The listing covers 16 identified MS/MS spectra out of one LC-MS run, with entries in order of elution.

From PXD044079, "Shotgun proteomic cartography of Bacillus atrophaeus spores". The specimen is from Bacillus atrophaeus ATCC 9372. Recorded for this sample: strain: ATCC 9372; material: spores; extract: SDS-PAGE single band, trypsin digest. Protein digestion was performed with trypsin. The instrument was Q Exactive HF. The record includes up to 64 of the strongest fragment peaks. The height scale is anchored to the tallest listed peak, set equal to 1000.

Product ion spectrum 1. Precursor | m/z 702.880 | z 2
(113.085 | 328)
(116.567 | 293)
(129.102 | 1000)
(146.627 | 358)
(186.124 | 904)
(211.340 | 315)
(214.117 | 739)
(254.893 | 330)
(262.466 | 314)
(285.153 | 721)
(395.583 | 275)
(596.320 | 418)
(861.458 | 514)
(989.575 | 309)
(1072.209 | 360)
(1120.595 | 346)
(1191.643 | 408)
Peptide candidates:
  NVAMKDEGVVSKK, 90%
Identified fragments: 129.10 [y1-18]; 186.12 [a2]; 214.12 [b2]; 285.15 [b3]; 861.46 [y8]; 596.32 [y11^2+]; 1120.60 [y10]

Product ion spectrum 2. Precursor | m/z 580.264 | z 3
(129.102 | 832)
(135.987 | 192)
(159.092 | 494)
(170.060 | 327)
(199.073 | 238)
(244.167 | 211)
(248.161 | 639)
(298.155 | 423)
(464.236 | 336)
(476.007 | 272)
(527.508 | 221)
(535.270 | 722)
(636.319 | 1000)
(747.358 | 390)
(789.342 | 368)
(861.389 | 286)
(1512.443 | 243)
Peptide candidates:
  WKEESEADQTASETK, 90%
Identified fragments: 636.32 [y6]; 129.10 [y1-18]; 535.27 [y5]; 248.16 [y2]; 159.09 [Imm-W]; 298.16 [b2-17]; 747.36 [y7-17]; 789.34 [b6]; 464.24 [y4]; 861.39 [y8-18]

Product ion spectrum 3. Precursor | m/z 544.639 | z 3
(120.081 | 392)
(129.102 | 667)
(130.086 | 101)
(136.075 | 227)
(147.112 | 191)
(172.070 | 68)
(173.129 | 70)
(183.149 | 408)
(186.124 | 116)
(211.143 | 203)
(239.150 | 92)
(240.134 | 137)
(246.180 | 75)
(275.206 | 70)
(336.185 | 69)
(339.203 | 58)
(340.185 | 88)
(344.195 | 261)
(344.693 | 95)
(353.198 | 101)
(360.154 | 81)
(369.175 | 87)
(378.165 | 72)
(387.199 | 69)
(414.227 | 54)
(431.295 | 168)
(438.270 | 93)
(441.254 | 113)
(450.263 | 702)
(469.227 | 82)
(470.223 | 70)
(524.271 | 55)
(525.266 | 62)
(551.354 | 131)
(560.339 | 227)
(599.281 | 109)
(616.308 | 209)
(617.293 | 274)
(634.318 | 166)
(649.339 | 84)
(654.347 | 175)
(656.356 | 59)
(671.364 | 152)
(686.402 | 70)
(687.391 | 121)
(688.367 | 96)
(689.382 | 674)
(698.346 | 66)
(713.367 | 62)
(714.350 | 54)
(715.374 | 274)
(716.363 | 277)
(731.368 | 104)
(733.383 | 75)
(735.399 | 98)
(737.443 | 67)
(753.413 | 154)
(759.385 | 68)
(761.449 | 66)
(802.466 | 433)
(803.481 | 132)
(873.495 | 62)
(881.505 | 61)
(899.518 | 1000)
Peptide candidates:
  QKETFVPLEEGKVK, 99%
Identified fragments: 899.52 [y8]; 450.26 [y8^2+]; 689.38 [y6]; 129.10 [y1-18]; 802.47 [y7]; 183.15 [internal-PL-28]; 120.08 [b2-18^2+]; 716.36 [b6-17]; 617.29 [b5-17]; 715.37 [b6-18]; 344.20 [internal-FVP]; 560.34 [y5]; 616.31 [b5-18]; 211.14 [internal-PL]; 147.11 [y1]; 654.35 [internal-PLEEGK]; 431.30 [y4]; 634.32 [b5]; 671.36 [y6-18]; 240.13 [b2-17]; 186.12 [internal-GK]; 441.25 [y8-18^2+]; 130.09 [y1-17]; 239.15 [b2-18]; 340.19 [internal-PLE]; 369.18 [b3-17]; 469.23 [internal-PLEE]; 360.15 [internal-ETF-18]; 246.18 [y2]; 733.38 [b6]; 378.17 [internal-ETF]; 470.22 [b4-17]; 336.19 [y6-18^2+]; 881.51 [y8-18]

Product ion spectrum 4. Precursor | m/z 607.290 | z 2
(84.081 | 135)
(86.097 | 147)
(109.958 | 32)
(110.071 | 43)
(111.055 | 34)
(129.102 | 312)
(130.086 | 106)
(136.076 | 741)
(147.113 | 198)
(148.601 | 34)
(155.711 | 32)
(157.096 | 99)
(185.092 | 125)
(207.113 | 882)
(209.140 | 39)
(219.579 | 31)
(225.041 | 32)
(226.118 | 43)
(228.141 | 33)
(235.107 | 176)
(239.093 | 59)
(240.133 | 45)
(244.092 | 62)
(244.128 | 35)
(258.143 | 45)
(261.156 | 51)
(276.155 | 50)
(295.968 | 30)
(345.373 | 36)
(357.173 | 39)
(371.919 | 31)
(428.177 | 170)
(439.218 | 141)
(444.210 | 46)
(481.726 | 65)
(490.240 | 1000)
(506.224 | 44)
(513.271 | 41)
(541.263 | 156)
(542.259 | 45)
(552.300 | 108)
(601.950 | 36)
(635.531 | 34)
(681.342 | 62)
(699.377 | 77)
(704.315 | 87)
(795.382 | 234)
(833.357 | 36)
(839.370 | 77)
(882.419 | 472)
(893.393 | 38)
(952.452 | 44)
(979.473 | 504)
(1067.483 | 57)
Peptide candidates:
  AYPSNEIYEK, 99%
Identified fragments: 490.24 [y8^2+]; 207.11 [a2]; 136.08 [Imm-Y]; 979.47 [y8]; 882.42 [y7]; 129.10 [y1-18]; 795.38 [y6]; 147.11 [y1]; 235.11 [b2]; 428.18 [internal-PSNE]; 541.26 [internal-PSNEI]; 86.10 [Imm-L/I]; 439.22 [y3]; 84.08 [Imm-K-17]; 185.09 [internal-PS]; 552.30 [y4]; 130.09 [y1-17]; 157.10 [internal-PS-28]; 481.73 [y8-17^2+]; 244.09 [internal-NE]; 681.34 [y5]; 276.16 [y2]; 444.21 [internal-SNEI]; 258.14 [y2-18]; 357.17 [internal-NEI]

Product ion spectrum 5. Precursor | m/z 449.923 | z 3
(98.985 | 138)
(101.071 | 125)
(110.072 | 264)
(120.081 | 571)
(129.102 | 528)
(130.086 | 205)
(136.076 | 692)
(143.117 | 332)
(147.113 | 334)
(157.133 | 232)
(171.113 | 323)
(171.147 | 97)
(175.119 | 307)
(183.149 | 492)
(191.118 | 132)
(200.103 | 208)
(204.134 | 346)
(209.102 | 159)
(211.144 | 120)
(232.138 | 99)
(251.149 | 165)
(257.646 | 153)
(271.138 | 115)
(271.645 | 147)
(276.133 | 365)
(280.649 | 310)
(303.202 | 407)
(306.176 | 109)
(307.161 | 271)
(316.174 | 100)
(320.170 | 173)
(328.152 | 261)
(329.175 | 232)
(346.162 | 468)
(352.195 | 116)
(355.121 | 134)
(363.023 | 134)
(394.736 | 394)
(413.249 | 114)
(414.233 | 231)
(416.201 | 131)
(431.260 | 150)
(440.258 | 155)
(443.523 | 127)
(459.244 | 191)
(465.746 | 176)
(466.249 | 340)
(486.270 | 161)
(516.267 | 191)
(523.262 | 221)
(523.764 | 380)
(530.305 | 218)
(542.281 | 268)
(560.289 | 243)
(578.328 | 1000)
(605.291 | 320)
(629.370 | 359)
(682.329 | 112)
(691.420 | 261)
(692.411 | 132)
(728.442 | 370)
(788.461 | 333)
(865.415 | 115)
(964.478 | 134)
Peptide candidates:
  AHHLTPIFQVGK, 99%
Identified fragments: 578.33 [y5]; 120.08 [Imm-F]; 129.10 [y1-18]; 183.15 [internal-PI-28]; 346.16 [b3]; 303.20 [y3]; 394.74 [y7^2+]; 276.13 [internal-FQ]; 204.13 [y2]; 147.11 [y1]; 788.46 [y7]; 280.65 [b5^2+]; 542.28 [b5-18]; 110.07 [Imm-H]; 328.15 [b3-18]; 691.42 [y6]; 560.29 [b5]; 329.18 [b6^2+]; 414.23 [y4-17]; 130.09 [y1-17]; 459.24 [b4]; 320.17 [b6-18^2+]; 251.15 [internal-HL]; 486.27 [internal-PIFQ]; 209.10 [b2]; 431.26 [y4]; 271.65 [b5-18^2+]; 101.07 [Imm-Q]; 211.14 [internal-PI]; 352.20 [internal-HLT]; 413.25 [y4-18]

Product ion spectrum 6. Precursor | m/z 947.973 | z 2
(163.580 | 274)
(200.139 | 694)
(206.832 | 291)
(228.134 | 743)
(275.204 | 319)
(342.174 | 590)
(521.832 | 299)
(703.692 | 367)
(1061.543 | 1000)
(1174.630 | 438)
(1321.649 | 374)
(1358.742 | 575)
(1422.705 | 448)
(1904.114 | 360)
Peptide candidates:
  NINMTM(ox)INNTNTELKK, 90%
Identified fragments: 1061.54 [y9]; 228.13 [b2]; 200.14 [a2]; 342.17 [b3]; 1422.71 [y12]; 1174.63 [y10]; 1321.65 [y11]; 275.20 [y2]

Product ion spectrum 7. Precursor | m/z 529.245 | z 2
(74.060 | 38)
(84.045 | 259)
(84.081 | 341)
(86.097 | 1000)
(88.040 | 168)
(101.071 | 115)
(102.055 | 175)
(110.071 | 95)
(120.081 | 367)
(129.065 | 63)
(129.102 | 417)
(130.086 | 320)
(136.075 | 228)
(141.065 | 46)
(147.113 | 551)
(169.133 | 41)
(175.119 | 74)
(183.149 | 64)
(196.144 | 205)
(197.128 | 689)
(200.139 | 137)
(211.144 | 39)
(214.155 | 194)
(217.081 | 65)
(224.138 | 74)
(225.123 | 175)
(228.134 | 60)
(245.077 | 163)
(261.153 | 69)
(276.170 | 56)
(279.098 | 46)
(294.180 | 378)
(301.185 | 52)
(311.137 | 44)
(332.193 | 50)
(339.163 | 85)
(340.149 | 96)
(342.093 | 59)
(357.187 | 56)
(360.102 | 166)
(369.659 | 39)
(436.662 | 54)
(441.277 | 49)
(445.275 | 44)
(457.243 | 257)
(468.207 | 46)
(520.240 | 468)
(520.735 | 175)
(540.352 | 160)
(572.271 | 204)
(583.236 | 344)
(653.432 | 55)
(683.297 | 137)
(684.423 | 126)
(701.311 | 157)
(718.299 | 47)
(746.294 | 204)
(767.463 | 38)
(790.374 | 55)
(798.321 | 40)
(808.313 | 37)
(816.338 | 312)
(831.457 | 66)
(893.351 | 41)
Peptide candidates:
  QLDEDYFK, 99%
Identified fragments: 86.10 [Imm-L/I]; 147.11 [y1]; 520.24 [precursor-18^2+]; 129.10 [y1-18]; 294.18 [y2]; 120.08 [Imm-F]; 583.24 [b5-18]; 84.08 [Imm-K-17]; 130.09 [y1-17]; 816.34 [y6]; 84.05 [Imm-E-18]; 457.24 [y3]; 136.08 [Imm-Y]; 746.29 [b6-18]; 572.27 [y4]; 214.16 [a2]; 102.06 [Imm-E]; 520.74 [precursor-17^2+]; 225.12 [b2-17]; 88.04 [Imm-D]; 360.10 [internal-DED]; 245.08 [internal-DE]; 701.31 [y5]; 683.30 [y5-18]; 101.07 [a1]; 340.15 [b3-17]; 339.16 [b3-18]; 224.14 [b2-18]; 217.08 [internal-DE-28]; 342.09 [internal-DED-18]; 276.17 [y2-18]; 279.10 [internal-DY]; 468.21 [b4-18]; 311.14 [internal-YF]; 798.32 [y6-18]

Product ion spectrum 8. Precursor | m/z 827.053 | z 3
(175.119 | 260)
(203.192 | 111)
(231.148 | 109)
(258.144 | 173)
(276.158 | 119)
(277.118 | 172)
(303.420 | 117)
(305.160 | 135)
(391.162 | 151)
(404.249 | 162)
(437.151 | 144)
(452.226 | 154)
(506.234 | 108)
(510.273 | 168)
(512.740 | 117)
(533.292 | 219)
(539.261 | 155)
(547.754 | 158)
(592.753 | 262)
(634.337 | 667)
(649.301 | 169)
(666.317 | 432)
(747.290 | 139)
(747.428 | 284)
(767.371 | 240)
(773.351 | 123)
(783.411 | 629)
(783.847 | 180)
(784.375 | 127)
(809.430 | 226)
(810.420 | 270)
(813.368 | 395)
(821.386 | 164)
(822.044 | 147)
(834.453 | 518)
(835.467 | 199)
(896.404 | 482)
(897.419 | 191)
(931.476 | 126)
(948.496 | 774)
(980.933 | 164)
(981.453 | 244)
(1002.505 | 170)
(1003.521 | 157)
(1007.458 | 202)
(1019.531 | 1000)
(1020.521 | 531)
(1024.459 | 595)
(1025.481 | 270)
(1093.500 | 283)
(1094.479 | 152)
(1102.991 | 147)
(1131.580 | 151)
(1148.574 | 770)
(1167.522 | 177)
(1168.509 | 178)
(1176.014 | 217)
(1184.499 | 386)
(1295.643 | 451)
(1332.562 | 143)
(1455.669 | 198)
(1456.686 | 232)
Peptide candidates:
  KFNEFTEQC(cam)FEANSLTEKEK, 99%
Identified fragments: 1019.53 [y9]; 948.50 [y8]; 1148.57 [y10]; 634.34 [y5]; 1024.46 [b8]; 834.45 [y7]; 896.40 [b7]; 1295.64 [y11]; 666.32 [b5]; 1184.50 [b9]; 747.43 [y6]; 1093.50 [b18-18^2+]; 592.75 [b9^2+]; 767.37 [b6]; 533.29 [y4]; 1176.01 [y19^2+]; 1007.46 [b8-17]; 1455.67 [y12]; 783.85 [y13-17^2+]; 1167.52 [y19-17^2+]; 258.14 [y2-18]; 277.12 [internal-EF]; 1002.51 [y9-17]; 649.30 [b5-17]; 510.27 [y9^2+]; 821.39 [precursor-17^3+]; 980.93 [y16^2+]; 404.25 [y3]; 391.16 [internal-FNE]; 437.15 [internal-C(cam)FE]; 931.48 [y8-17]; 276.16 [y2]; 512.74 [b8^2+]

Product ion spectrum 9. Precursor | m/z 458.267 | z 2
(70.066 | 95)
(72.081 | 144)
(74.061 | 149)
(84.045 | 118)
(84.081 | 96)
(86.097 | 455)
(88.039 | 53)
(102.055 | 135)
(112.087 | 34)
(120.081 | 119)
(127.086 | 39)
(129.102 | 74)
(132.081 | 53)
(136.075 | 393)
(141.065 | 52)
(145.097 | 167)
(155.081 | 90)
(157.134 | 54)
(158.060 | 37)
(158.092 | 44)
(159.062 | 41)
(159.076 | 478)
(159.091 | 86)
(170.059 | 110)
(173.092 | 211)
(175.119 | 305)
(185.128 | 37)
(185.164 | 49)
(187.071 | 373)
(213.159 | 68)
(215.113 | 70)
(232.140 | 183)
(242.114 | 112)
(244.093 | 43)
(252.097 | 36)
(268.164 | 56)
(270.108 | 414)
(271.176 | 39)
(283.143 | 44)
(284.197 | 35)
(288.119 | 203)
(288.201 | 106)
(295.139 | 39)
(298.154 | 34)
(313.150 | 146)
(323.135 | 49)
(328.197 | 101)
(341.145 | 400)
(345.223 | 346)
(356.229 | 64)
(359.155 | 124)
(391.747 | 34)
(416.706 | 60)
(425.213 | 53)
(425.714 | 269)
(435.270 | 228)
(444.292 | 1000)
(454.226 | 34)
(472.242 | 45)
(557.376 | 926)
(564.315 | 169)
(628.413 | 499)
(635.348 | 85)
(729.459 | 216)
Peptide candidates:
  DATAIVLGR, 99%
Identified fragments: 444.29 [y4]; 557.38 [y5]; 628.41 [y6]; 159.08 [a2]; 86.10 [Imm-L/I]; 270.11 [b3-18]; 341.15 [b4-18]; 187.07 [b2]; 345.22 [y3]; 175.12 [y1]; 729.46 [y7]; 173.09 [internal-AT]; 288.12 [b3]; 232.14 [y2]; 145.10 [internal-AT-28]; 74.06 [Imm-T]; 72.08 [Imm-V]; 359.16 [b4]; 328.20 [y3-17]; 155.08 [internal-AT-18]; 215.11 [y2-17]; 213.16 [internal-IV]; 356.23 [y7-18^2+]; 157.13 [internal-AI-28]; 88.04 [a1]; 185.16 [internal-IV-28]; 472.24 [b5]; 158.09 [y1-17]; 185.13 [internal-AI]; 284.20 [internal-AIV]; 454.23 [b5-18]; 112.09 [Imm-R-17]; 391.75 [y8-18^2+]

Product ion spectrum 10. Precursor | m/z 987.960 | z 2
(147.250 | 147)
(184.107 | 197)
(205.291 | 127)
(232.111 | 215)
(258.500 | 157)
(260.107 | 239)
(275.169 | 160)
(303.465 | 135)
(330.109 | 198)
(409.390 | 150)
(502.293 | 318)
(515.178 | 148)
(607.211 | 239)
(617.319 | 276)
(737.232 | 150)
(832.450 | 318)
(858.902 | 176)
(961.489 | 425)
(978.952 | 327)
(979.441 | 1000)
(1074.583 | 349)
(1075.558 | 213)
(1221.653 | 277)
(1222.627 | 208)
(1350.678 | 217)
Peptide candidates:
  QMSYDEFLESKDVQQK, 99%
Identified fragments: 979.44 [precursor-17^2+]; 961.49 [y8]; 1074.58 [y9]; 978.95 [precursor-18^2+]; 502.29 [y4]; 832.45 [y7]; 1221.65 [y10]; 617.32 [y5]; 607.21 [b5-18]; 260.11 [b2]; 1350.68 [y11]; 232.11 [a2]; 330.11 [b3-17]; 275.17 [y2]; 737.23 [b6-17]

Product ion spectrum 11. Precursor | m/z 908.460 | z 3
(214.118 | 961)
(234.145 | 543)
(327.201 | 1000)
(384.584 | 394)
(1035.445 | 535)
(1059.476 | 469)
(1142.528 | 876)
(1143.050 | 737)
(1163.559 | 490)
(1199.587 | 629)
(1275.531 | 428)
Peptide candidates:
  VNLLSAKEEITYAQKIEEGDEESK, 90%
Identified fragments: 327.20 [b3]; 214.12 [b2]; 1142.53 [y20^2+]; 234.15 [y2]; 1035.45 [y9]; 1163.56 [y10]

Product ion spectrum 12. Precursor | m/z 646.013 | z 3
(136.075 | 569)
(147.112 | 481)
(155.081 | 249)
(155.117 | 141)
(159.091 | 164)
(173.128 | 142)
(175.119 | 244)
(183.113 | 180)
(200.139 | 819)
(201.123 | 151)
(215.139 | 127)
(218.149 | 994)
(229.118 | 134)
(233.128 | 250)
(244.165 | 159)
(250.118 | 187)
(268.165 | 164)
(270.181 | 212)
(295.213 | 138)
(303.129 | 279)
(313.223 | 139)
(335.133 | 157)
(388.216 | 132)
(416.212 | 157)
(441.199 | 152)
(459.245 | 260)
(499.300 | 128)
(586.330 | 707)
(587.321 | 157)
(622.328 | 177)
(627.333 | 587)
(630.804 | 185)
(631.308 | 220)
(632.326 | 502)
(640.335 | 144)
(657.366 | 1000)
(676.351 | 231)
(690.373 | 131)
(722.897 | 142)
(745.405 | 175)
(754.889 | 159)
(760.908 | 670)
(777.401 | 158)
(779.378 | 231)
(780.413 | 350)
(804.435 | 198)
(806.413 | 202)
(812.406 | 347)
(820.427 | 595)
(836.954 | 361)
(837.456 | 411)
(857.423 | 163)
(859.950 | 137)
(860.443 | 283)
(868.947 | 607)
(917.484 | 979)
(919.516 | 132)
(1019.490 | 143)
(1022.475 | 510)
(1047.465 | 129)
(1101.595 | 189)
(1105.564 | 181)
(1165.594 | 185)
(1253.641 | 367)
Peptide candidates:
  AKLDETLTM(ox)LKELTDAK, 99%
Identified fragments: 218.15 [y2]; 200.14 [b2]; 868.95 [y15^2+]; 147.11 [y1]; 837.46 [y15-64^2+ isotope]; 836.95 [y15-64^2+]; 780.41 [y14-64^2+]; 812.41 [y14^2+]; 860.44 [y15-17^2+]; 676.35 [y6]; 804.44 [y7]; 1165.59 [y10]; 183.11 [b2-17]; 622.33 [b11-17^2+]; 754.89 [y13^2+]; 416.21 [y4-18]; 201.12 [y2-17]; 640.34 [precursor-17^3+]; 1019.49 [b9]; 722.90 [y13-64^2+]; 313.22 [b3]; 295.21 [b3-18]; 859.95 [b15^2+]; 690.37 [y12^2+]

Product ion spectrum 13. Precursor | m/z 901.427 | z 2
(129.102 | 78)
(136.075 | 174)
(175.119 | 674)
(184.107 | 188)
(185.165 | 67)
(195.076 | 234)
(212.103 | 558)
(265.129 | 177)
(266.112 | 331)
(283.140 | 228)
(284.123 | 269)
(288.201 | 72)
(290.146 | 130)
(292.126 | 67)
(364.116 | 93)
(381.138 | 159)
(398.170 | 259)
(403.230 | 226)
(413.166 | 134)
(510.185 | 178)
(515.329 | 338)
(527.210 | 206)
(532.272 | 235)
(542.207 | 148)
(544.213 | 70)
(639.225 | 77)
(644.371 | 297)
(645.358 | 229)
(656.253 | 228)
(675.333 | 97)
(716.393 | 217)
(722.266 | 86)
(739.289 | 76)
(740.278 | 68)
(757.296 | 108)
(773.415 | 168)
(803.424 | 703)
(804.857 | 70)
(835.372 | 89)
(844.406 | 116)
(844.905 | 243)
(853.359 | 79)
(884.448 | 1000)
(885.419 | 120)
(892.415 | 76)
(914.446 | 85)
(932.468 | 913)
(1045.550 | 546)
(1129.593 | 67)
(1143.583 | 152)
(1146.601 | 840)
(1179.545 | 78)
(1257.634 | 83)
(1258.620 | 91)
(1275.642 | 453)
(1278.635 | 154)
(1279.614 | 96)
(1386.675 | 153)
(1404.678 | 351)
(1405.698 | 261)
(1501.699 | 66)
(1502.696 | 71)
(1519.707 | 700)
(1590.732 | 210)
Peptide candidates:
  NPADEETLESALEIDR, 99%
Identified fragments: 932.47 [y8]; 1146.60 [y10]; 803.42 [y7]; 1519.71 [y13]; 175.12 [y1]; 212.10 [b2]; 1045.55 [y9]; 1275.64 [y11]; 1404.68 [y12]; 266.11 [b3-17]; 284.12 [internal-PAD]; 398.17 [b4]; 532.27 [y4]; 195.08 [b2-17]; 645.36 [y5]; 283.14 [b3]; 656.25 [b6]; 403.23 [y3]; 716.39 [y6]; 527.21 [b5]; 184.11 [a2]; 510.19 [b5-17]; 265.13 [b3-18]; 381.14 [b4-17]; 1386.68 [y12-18]; 542.21 [internal-PADEE]; 413.17 [internal-PADE]; 290.15 [y2]; 844.41 [y15^2+]; 757.30 [b7]; 1258.62 [y11-17]; 1257.63 [y11-18]; 853.36 [b8-17]; 639.23 [b6-17]; 739.29 [b7-18]; 892.42 [precursor-18^2+]; 1502.70 [y13-17]; 740.28 [b7-17]; 1501.70 [y13-18]

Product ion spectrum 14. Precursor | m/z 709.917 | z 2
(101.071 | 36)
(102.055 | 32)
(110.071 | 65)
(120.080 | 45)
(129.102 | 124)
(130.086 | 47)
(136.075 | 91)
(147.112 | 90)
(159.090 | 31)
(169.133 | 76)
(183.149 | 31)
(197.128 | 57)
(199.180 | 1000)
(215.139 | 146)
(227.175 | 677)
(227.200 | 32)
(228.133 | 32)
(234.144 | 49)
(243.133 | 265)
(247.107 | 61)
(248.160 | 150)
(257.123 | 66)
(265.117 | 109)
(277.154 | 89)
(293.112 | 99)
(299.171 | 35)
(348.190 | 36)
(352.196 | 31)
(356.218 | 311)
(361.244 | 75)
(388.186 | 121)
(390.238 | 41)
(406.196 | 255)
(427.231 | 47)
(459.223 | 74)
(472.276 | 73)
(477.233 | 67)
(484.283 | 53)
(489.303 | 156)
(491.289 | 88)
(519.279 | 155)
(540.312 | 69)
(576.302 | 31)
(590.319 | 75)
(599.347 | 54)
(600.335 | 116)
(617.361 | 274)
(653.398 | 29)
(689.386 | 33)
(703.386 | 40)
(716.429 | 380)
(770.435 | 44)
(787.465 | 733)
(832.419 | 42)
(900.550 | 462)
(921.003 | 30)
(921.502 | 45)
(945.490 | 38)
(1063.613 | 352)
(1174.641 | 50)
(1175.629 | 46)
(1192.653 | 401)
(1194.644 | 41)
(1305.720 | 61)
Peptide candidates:
  ILEYLAVQQLTK, 99%
Identified fragments: 199.18 [a2]; 787.47 [y7]; 227.18 [b2]; 900.55 [y8]; 1192.65 [y10]; 716.43 [y6]; 1063.61 [y9]; 356.22 [b3]; 617.36 [y5]; 243.13 [internal-LE]; 406.20 [internal-LEY]; 489.30 [y4]; 519.28 [b4]; 248.16 [y2]; 215.14 [internal-LT]; 129.10 [y1-18]; 388.19 [internal-LEY-18]; 600.34 [y5-17]; 265.12 [internal-EY-28]; 293.11 [internal-EY]; 136.08 [Imm-Y]; 147.11 [y1]; 277.15 [internal-YL]; 491.29 [a4]; 361.24 [y3]; 472.28 [y4-17]; 477.23 [internal-EYLA]; 257.12 [internal-QQ]; 197.13 [internal-LT-18]; 599.35 [y5-18]; 1174.64 [y10-18]; 130.09 [y1-17]; 427.23 [internal-AVQQ]; 1175.63 [y10-17]; 770.44 [y7-17]; 101.07 [Imm-Q]; 348.19 [internal-YLA]; 299.17 [internal-AVQ]; 228.13 [internal-VQ]; 102.06 [Imm-E]

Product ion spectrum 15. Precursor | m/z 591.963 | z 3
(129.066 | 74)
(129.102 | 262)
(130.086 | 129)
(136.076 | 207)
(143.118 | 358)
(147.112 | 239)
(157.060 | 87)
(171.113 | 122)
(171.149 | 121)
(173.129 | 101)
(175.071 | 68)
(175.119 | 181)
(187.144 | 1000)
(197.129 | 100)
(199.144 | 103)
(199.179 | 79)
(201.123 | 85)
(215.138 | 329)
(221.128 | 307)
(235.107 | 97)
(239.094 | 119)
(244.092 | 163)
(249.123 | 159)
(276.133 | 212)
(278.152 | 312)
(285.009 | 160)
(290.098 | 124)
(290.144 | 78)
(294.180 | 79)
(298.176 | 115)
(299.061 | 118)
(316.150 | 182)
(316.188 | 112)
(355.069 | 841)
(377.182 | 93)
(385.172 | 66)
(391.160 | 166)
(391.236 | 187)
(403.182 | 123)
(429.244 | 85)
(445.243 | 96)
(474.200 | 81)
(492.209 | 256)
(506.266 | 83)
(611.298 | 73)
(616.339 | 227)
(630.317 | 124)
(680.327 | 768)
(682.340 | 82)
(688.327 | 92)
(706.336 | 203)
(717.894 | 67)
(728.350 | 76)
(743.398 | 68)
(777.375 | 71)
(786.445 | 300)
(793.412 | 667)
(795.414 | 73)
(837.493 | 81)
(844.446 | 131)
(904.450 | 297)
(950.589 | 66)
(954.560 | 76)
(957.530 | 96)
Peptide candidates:
  TITFQDFQLSSDLMK, 99%
Identified fragments: 187.14 [a2]; 680.33 [y6]; 793.41 [y7]; 215.14 [b2]; 278.15 [y2]; 221.13 [internal-TF-28]; 904.45 [y8-17]; 129.10 [y1-18]; 492.21 [internal-TFQD]; 147.11 [y1]; 276.13 [internal-FQ]; 706.34 [b6]; 391.24 [y3]; 316.15 [internal-SDL]; 391.16 [internal-FQD]; 244.09 [internal-QD]; 249.12 [internal-TF]; 130.09 [y1-17]; 290.10 [internal-SSD]; 403.18 [internal-LSSD]; 298.18 [b3-18]; 316.19 [b3]; 173.13 [internal-LS-28]; 197.13 [b2-18]; 445.24 [b4-18]; 377.18 [internal-TFQ]; 688.33 [b6-18]; 157.06 [internal-SS-18]; 201.12 [internal-LS]; 506.27 [y4]; 175.07 [internal-SS]

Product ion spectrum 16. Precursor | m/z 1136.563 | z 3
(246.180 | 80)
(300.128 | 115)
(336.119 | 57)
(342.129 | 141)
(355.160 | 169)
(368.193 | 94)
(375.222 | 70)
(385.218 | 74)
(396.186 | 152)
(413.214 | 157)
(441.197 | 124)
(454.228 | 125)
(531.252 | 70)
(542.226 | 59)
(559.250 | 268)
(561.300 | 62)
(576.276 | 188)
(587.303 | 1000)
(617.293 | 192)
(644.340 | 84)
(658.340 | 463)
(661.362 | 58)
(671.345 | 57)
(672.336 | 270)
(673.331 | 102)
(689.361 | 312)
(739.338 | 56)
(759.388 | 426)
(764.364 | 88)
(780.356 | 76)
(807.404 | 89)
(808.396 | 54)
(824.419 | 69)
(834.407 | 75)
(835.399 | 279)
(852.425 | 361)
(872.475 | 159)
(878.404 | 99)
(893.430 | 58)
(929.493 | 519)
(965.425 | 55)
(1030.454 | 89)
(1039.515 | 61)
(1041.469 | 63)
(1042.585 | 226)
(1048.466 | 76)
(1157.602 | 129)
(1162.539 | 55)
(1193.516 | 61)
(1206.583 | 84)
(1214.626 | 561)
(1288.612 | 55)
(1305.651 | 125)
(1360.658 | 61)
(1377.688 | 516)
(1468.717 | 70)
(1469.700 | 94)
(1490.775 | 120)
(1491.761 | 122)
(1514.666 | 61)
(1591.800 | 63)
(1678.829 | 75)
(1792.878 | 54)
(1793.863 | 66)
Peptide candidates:
  QGNIYIYPEQVYFNSTLYGDLGLTAPDEVK, 99%
Identified fragments: 587.30 [y5]; 1214.63 [y12]; 929.49 [y9]; 1377.69 [y13]; 658.34 [y6]; 759.39 [y7]; 852.43 [b7]; 689.36 [b6]; 835.40 [b7-17]; 672.34 [b6-17]; 559.25 [b5-17]; 1042.59 [y10]; 617.29 [internal-PEQVY]; 576.28 [b5]; 355.16 [internal-PEQ]; 872.48 [y8]; 413.21 [b4]; 396.19 [b4-17]; 342.13 [internal-PDE]; 1157.60 [y11]; 454.23 [internal-PEQV]; 1305.65 [b11]; 441.20 [internal-PDEV]; 1490.78 [y14]; 300.13 [b3]; 764.36 [internal-PEQVYF]; 1206.58 [b10]; 246.18 [y2]; 834.41 [b7-18]; 385.22 [a4]; 1468.72 [b12]; 375.22 [y3]; 1591.80 [y15]; 1360.66 [y13-17]; 661.36 [a6]; 336.12 [internal-YGD]; 671.35 [b6-18]; 1288.61 [b11-17]; 1792.88 [y17]